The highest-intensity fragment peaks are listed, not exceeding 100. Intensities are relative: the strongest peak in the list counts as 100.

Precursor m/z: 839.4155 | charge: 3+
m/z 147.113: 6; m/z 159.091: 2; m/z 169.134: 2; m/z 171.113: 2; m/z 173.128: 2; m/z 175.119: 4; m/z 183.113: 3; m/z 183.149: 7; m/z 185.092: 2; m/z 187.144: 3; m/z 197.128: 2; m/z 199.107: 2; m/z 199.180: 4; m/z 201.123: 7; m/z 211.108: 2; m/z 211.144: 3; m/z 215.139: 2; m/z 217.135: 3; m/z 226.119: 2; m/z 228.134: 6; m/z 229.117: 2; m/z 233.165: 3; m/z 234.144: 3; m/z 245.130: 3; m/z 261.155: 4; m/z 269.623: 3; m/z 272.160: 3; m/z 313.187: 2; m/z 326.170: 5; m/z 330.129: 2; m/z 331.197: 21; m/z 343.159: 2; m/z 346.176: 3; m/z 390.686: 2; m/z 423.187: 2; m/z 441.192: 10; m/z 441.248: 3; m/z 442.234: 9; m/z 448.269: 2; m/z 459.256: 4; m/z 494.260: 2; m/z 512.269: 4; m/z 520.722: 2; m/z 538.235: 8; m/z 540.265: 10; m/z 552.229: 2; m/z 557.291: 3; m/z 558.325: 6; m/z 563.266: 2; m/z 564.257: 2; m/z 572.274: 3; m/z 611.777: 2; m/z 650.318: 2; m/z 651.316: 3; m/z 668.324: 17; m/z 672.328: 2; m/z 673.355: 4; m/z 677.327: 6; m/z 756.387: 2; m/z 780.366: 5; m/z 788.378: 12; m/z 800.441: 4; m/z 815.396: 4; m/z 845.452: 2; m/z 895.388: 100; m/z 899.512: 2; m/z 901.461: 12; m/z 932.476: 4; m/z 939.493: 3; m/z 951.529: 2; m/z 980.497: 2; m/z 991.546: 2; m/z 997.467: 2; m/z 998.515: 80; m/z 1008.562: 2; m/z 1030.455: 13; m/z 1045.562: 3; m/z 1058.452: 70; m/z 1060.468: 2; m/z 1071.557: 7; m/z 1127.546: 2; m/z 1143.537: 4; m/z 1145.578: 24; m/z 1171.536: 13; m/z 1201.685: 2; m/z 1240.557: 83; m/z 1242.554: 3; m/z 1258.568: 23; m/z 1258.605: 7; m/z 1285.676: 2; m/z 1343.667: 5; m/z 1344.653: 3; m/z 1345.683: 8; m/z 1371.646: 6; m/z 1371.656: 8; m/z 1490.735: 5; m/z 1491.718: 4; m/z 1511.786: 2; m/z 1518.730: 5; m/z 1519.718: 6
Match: HREDIEDYISLFPLDDVQPSK
Conf.: very high
Chemical formula: C112H170N28O38
Monoisotopic mass: 2515.2231 Da
Bond coverage: 17 of 20
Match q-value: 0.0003
Measured neutral mass: 2515.225 Da
Peak annotations: {"147.113": "y_1", "173.128": "IS-CO internal", "183.113": "IS-H2O internal", "183.149": "PL-CO internal", "185.092": "PS internal", "201.123": "IS internal", "211.144": "PL internal", "217.135": "FP-CO internal", "226.119": "QP internal", "228.134": "VQ internal", "229.117": "DI internal", "234.144": "y_2", "245.130": "FP internal", "269.623": "b_4++", "313.187": "y_3-H2O", "326.170": "PLD internal", "330.129": "DDV internal", "331.197": "y_3", "343.159": "DVQ internal", "390.686": "b_6++", "441.248": "y_4-H2O", "442.234": "y_4-NH3", "459.256": "y_4", "520.722": "b_8-H2O++", "538.235": "b_4", "540.265": "PLDDV internal", "558.325": "y_5", "651.316": "b_5", "668.324": "PLDDVQ internal", "673.355": "y_6", "677.327": "b_11-H2O++", "780.366": "b_6", "788.378": "y_7", "895.388": "b_7", "901.461": "y_8", "980.497": "y_9-H2O", "998.515": "y_9", "1030.455": "a_8", "1058.452": "b_8", "1143.537": "a_9", "1145.578": "y_10", "1171.536": "b_9", "1240.557": "b_10-H2O", "1258.568": "b_10", "1371.656": "b_11", "1490.735": "a_12", "1518.730": "b_12"}

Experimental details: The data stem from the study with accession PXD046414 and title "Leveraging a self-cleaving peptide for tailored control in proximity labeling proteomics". Taxon: Homo sapiens. The sample: material: cells; extract: streptavidin pull-down of biotinylated proteins. The digesting enzyme was trypsin. Acquired on Q Exactive HF. Peaks come from MaxQuant's processed lists, in which most multiply charged fragments are given as 1+.